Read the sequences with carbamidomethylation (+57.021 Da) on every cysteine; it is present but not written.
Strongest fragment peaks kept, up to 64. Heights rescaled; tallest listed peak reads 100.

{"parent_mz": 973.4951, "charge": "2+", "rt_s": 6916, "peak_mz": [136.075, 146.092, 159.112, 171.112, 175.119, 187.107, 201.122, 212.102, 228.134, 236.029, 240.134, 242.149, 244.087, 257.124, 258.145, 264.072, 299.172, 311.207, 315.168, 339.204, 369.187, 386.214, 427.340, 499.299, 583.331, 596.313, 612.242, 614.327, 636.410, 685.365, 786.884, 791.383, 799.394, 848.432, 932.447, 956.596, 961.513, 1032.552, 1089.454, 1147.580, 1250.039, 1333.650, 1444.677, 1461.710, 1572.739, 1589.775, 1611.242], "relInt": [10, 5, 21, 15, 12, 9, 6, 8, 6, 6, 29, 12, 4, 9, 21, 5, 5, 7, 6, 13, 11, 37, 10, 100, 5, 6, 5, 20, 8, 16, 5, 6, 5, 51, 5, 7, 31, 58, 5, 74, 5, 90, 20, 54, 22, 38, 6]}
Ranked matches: {"GLSVQQWDAIYADLPNR": 0.99}
PTMs: none; Formula: C87H132N24O27; Precursor mass error: +3.2 ppm; Bond coverage: 14 of 16; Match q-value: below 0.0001; Protein: Phosphoacetylglucosamine mutase (Pgm3, A6I1U8); Order not fixed by the main ion series: G1-L2, P15-N16
Peak assignments:
| m/z | ion |
|---|---|
| 499.30 | y4 |
| 1333.65 | y11 |
| 1147.58 | y10 |
| 1032.55 | y9 |
| 1461.71 | y12 |
| 848.43 | y7 |
| 1589.78 | y13 |
| 386.21 | y3 |
| 961.51 | y8 |
| 240.13 | b3-H2O |
| 1572.74 | y13-NH3 |
| 159.11 | SV-CO internal |
| 258.15 | b3 |
| 614.33 | y5 |
| 1444.68 | y12-NH3 |
| 685.37 | y6 |
| 171.11 | b2 |
| 339.20 | b4-H2O |
| 175.12 | y1 |
| 369.19 | y3-NH3 |
| 136.08 | Y immonium |
| 257.12 | QQ internal |
| 187.11 | SV internal |
| 212.10 | PN internal |
| 228.13 | VQ internal |
| 201.12 | LS internal |
| 315.17 | SVQ internal |
| 596.31 | b6-NH3 |
| 786.88 | y13-NH3^2 |

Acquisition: Organism of origin: Rattus norvegicus. Digestion: trypsin. Recorded on Q Exactive.